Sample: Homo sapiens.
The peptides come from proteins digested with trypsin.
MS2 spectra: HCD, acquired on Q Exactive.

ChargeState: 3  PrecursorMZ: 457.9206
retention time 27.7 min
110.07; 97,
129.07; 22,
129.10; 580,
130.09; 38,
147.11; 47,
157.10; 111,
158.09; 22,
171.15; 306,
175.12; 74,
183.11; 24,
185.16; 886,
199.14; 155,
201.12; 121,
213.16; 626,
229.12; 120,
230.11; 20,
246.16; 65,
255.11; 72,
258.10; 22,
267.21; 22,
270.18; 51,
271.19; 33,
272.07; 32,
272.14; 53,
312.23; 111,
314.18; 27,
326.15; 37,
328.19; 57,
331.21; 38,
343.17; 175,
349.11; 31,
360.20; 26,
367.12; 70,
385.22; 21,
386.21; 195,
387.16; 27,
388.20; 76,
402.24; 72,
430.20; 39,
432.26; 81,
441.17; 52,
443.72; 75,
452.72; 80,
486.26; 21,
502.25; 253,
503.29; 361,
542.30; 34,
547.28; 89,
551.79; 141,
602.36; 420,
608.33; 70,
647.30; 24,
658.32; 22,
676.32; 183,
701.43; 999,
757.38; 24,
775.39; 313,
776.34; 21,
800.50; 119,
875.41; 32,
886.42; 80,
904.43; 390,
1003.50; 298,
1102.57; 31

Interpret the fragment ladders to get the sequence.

For the precursor at m/z 457.9206 in charge state 3+, the neutral mass is 1370.740 Da.

y series | from C-terminus | start H2O + H+ (19.018):
y1 147.11: +128.09 = K
y3 432.26: +285.15 = a gap that may be E + R, or V + W (this step gives no order)
y4 547.28: +115.02 = D
y5 676.32: +129.04 = E
y6 775.39: +99.07 = V
y7 904.43: +129.04 = E
y8 1003.50: +99.07 = V
y9 1102.57: +99.07 = V
MH+ exceeds the last y ion by 269.18, corresponding to a gap that may be L/I + R (this step gives no order)

b series, N-terminal residue first, counted from a proton (1.007):
b? 157.10: +156.09 = a gap that may be R, or G + V (this step gives no order)
b? 270.18: +113.08 = L/I

Sequence with mass gaps: <156.09>LVVEVED<285.15>K. L stands for leucine or isoleucine, which have the same mass.

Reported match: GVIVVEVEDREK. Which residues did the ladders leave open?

156.09 = GV (calculated 156.090)
285.15 = RE (calculated 285.144)
Calculated mass 1370.741 Da; observed 1370.740 Da.

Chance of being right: 0.99
Identified fragments: y1 +K 147.11 | y3 +RE 432.26 | y4 +D 547.28 | y5 +E 676.32 | y6 +V 775.39 | y6++ 388.20 | y7 +E 904.43 | y7++ 452.72 | y8 +V 1003.50 | y8++ 502.25 | y9 +V 1102.57 | y9++ 551.79 | y10++ +I 608.33 | b2 +GV 157.10 | b3 +I 270.18 | y1-NH3 130.09 | y5-H2O 658.32 | y6-H2O 757.38 | y7-H2O 886.42 | y7-H2O++ 443.72 | a2 129.10 | int VIV 312.23 | int VVE 328.19